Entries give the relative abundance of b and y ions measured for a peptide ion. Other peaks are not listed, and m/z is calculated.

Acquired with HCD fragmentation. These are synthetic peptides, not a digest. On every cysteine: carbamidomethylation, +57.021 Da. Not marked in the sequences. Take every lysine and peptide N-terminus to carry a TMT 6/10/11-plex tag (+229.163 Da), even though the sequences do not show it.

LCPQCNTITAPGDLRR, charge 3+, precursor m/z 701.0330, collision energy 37
175.1190 | 53 y1
222.6557 | 43 y3(2+)
280.1692 | 2 y4(2+)
308.6799 | 1 y5(2+)
331.2201 | 3 y2
343.2543 | 27 b1
357.2063 | 27 y6(2+)
392.7249 | 10 y7(2+)
443.2487 | 9 y8(2+)
444.3041 | 21 y3
499.7907 | 4 y9(2+)
503.2849 | 100 b2
550.3146 | 3 y10(2+)
559.3311 | 3 y4
600.3377 | 4 b3
607.3360 | 2 y11(2+)
616.3525 | 3 y5
687.3513 | 2 y12(2+)
713.4053 | 21 y6
728.3962 | 59 b4
751.3806 | 1 y13(2+)
784.4424 | 7 y7
799.9070 | 10 y14(2+)
879.9224 | 6 y15(2+)
885.4901 | 14 y8
888.4269 | 19 b5
963.9900 | 5 b15(2+)
998.5742 | 3 y9
1002.4698 | 16 b6
1099.6218 | 3 y10
1103.5176 | 19 b7
1213.6648 | 1 y11
1216.6016 | 4 b8
1317.6493 | 4 b9
1388.6864 | 2 b10
1657.7876 | 2 b13

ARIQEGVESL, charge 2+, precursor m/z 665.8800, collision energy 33
132.1019 | 12 y1
219.1339 | 27 y2
301.2073 | 2 b1
348.1765 | 4 y3
414.2505 | 19 b5(2+)
442.7612 | 10 b6(2+)
457.3084 | 3 b2
492.2954 | 23 b7(2+)
556.8167 | 100 b8(2+)
570.3925 | 2 b3
600.3327 | 48 b9(2+)
698.4510 | 3 b4
827.4937 | 2 b5
884.5151 | 3 b6
983.5836 | 7 b7
1112.6261 | 8 b8
1199.6582 | 1 b9

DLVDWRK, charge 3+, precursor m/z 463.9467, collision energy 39
266.6920 | 4 y2(2+)
345.1971 | 45 b1
359.7317 | 100 y3(2+)
376.2757 | 33 y1
458.2812 | 37 b2
523.3214 | 5 y6(2+)
557.3496 | 16 b3
672.3766 | 58 b4

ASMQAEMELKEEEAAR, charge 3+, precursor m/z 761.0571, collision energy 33
175.1190 | 75 y1
301.2073 | 50 b1
317.1932 | 50 y3
388.2393 | 25 b2
446.2358 | 25 y4
519.2798 | 50 b3
575.2784 | 50 y5
587.8351 | 50 y8(2+)
647.3384 | 50 b4
717.8766 | 50 y10(2+)
718.3755 | 75 b5
789.4252 | 25 b10(2+)
847.4181 | 75 b6
853.9465 | 50 b11(2+)
918.4678 | 50 b12(2+)
982.9891 | 75 b13(2+)
990.9821 | 50 y15(2+)
1018.5077 | 25 b14(2+)
1054.0262 | 100 b15(2+)
1107.5012 | 50 b8

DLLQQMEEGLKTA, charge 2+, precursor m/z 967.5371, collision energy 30
345.1971 | 50 b1
458.2812 | 50 b2
548.3605 | 33 y3
571.3653 | 83 b3
699.4238 | 67 b4
718.4661 | 50 y5
827.4824 | 33 b5
847.5087 | 33 y6
872.4894 | 100 b11(2+)
923.0132 | 50 b12(2+)
958.5229 | 100 b6
976.5513 | 33 y7
1087.5656 | 33 b7
1107.5917 | 33 y8
1216.6082 | 33 b8
1235.6503 | 33 y9
1363.7089 | 33 y10

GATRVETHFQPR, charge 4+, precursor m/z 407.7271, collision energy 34
120.0811 | 93 imm. F
136.5895 | 2 y2(2+)
175.1190 | 32 y1
272.1717 | 92 y2
274.1530 | 6 y4(2+)
287.1917 | 5 b1
308.1924 | 16 b4(2+)
342.6824 | 16 y5(2+)
357.7266 | 4 b5(2+)
358.2288 | 12 b2
361.2032 | 13 b8(3+)
390.5440 | 1 y9(3+)
393.2063 | 12 y6(2+)
400.2303 | 55 y3
410.2260 | 3 b9(3+)
422.2479 | 70 b6(2+)
452.9122 | 7 b10(3+)
457.7276 | 2 y7(2+)
459.2765 | 36 b3
472.7718 | 78 b7(2+)
507.2618 | 4 y8(2+)
541.3012 | 94 b8(2+)
547.2987 | 100 y4
614.8354 | 11 b9(2+)
635.8362 | 1 y10(2+)
671.3547 | 2 y11(2+)
678.8647 | 2 b10(2+)
684.3576 | 5 y5
785.4053 | 2 y6
843.4886 | 1 b6
944.5363 | 2 b7

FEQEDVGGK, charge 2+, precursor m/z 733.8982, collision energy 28
376.2757 | 13 y1
377.2386 | 36 b1
433.2972 | 13 y2
490.3187 | 53 y3
506.2812 | 44 b2
589.3871 | 100 y4
634.3398 | 19 b3
704.4140 | 30 y5
763.3824 | 24 b4
833.4566 | 14 y6
878.4093 | 82 b5
961.5152 | 17 y7
977.4777 | 19 b6
1034.4993 | 4 b7
1090.5577 | 17 y8

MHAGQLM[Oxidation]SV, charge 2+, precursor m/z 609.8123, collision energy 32
118.0863 | 2 y1
205.1183 | 9 y2
313.6677 | 3 b4(2+)
352.1537 | 16 y3
361.2107 | 6 b1
377.6970 | 100 b5(2+)
434.2390 | 84 b6(2+)
465.2378 | 3 y4
498.2696 | 16 b2
507.7567 | 60 b7(2+)
551.2728 | 17 b8(2+)
569.3067 | 21 b3
626.3282 | 13 b4
754.3868 | 40 b5
867.4708 | 24 b6
1014.5062 | 2 b7

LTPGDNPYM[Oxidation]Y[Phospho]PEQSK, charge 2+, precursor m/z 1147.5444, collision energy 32
343.2543 | 53 b1
376.2757 | 24 y1
444.3019 | 100 b2
463.3078 | 25 y2
591.3663 | 17 y3
598.3762 | 5 b4
713.4031 | 100 b5
817.4617 | 56 y5
827.4460 | 39 b6
925.8971 | 14 y13(2+)
976.4210 | 7 y14(2+)
1060.4913 | 20 y6
1087.5621 | 9 b8
1207.5267 | 4 y7
1467.6428 | 9 y9
1581.6858 | 8 y10
1850.7870 | 7 y13

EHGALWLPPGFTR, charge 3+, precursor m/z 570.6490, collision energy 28
277.1502 | 4 b3(2+)
289.1583 | 4 y5(2+)
312.6688 | 15 b4(2+)
337.6847 | 51 y6(2+)
369.2108 | 29 b5(2+)
394.2267 | 2 y7(2+)
462.2505 | 44 b6(2+)
480.2565 | 2 y4
496.2717 | 2 b2
518.7925 | 36 b7(2+)
553.2932 | 2 b3
567.3189 | 3 b8(2+)
577.3093 | 21 y5
624.3303 | 11 b4
674.3621 | 100 y6
676.3671 | 4 y12(2+)
737.4144 | 27 b5
787.4461 | 12 y7
923.4937 | 11 b6
973.5254 | 6 y8
1036.5778 | 11 b7

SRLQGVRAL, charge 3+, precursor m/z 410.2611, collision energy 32
132.1019 | 28 y1
203.1390 | 15 y2
237.1553 | 31 b2(2+)
293.6974 | 5 b3(2+)
317.2022 | 9 b1
322.1979 | 2 y6(2+)
357.7266 | 11 b4(2+)
359.2401 | 15 y3
386.2374 | 28 b5(2+)
435.7716 | 42 b6(2+)
456.7905 | 5 y8(2+)
458.3085 | 15 y4
515.3300 | 100 y5
586.3874 | 17 b3
643.3886 | 32 y6
756.4727 | 16 y7
870.5359 | 2 b6

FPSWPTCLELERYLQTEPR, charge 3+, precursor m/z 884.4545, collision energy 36
175.1190 | 18 y1
272.1717 | 100 y2
377.2386 | 56 b1
474.2914 | 3 b2
502.2620 | 3 y4
531.7881 | 9 y8(2+)
561.3234 | 13 b3
630.3206 | 6 y5
652.8515 | 10 y10(2+)
717.3728 | 3 y11(2+)
743.4046 | 5 y6
747.4027 | 25 b4
773.9149 | 2 y12(2+)
873.4478 | 3 b12(2+)
906.4680 | 10 y7
945.5032 | 5 b6
952.9803 | 21 y15(2+)
1011.5215 | 4 b14(2+)
1046.0200 | 5 y16(2+)
1062.5691 | 3 y8
1089.5360 | 8 y17(2+)
1126.0746 | 4 b16(2+)
1138.0624 | 95 y18(2+)
1190.5958 | 34 b17(2+)
1239.1223 | 7 b18(2+)
1347.6605 | 3 b9